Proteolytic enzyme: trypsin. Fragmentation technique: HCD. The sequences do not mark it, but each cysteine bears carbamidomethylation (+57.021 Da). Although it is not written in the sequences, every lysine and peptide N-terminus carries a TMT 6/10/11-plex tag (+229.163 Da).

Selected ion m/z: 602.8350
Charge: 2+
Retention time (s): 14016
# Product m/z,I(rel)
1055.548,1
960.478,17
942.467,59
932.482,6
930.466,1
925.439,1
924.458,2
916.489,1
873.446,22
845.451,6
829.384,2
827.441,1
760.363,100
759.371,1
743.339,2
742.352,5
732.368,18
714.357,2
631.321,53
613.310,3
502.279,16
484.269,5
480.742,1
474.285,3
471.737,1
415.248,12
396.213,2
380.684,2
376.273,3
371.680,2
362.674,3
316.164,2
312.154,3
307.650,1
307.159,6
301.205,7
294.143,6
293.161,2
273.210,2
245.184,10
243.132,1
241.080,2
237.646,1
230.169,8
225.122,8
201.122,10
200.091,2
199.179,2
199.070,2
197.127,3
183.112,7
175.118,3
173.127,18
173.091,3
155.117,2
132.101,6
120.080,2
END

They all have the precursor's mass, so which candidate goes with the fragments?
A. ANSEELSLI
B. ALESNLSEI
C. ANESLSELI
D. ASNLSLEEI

A: ANSEELSLI. Ion types: b and y; matched: 9 for A, 2 for B, 6 for C and 3 for D.

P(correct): 99%
What each peak is: 132.101 y1, 245.184 y2, 301.205 b1, 415.248 b2, 502.279 b3, 631.321 b4, 760.363 b5, 873.446 b6, 960.478 b7, 484.269 b3-H2O, 613.310 b4-H2O, 742.352 b5-H2O, 743.339 b5-NH3, 942.467 b7-H2O, 1055.548 b8-H2O, 273.210 a1, 474.285 a3, 732.368 a5, 845.451 a6, 932.482 a7, 173.127 internal LS-CO, 183.112 internal LS-H2O, 201.122 internal LS, 225.122 internal EL-H2O, 243.132 internal EL, 230.169 whole tag